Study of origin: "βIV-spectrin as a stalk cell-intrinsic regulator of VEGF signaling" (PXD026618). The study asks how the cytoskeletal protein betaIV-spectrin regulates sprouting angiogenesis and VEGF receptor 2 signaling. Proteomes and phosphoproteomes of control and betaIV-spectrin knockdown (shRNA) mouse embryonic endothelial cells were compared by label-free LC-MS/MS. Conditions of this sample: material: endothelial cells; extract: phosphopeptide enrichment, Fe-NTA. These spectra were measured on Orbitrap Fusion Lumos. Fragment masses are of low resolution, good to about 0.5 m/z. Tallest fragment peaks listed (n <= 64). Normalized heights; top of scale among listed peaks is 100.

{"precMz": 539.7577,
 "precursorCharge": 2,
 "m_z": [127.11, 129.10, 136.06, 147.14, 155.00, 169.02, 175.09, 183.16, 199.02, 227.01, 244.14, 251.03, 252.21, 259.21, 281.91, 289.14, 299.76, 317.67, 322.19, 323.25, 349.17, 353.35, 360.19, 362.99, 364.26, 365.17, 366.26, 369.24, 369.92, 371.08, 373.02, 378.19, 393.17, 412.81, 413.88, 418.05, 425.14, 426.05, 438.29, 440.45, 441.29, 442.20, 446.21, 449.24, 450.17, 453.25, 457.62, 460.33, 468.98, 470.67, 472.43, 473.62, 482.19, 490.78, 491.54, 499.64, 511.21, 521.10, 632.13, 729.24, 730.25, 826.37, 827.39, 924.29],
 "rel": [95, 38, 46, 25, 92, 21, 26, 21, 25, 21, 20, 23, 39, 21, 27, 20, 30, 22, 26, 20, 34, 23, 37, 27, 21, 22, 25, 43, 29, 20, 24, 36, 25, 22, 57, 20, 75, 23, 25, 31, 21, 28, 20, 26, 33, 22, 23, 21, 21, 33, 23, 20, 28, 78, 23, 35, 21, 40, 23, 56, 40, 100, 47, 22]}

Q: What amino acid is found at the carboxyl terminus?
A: R (arginine).

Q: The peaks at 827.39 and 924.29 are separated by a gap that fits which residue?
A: Subtraction gives 96.90, which matches the residue mass of proline (P) (97.05).

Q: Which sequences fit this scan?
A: GPPPPPS(+79.97)PPR (prob. 99%)

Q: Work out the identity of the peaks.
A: a2 127.11; b2 155.00; y1 175.09; b3 252.21; b4 349.17; y3 369.24; y8-H3PO4^2 413.88; y4-H3PO4 438.29; b5 446.21; precursor-H3PO4^2 490.78; y9^2 511.21; y8-H3PO4 826.37; y7 827.39; y8 924.29

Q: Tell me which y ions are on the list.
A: y1, y3, y7, y8 and y9.

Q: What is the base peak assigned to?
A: m/z 826.37: y8-H3PO4, the last 8 residues (PPPPSPPR), charge 1+ after loss of phosphoric acid.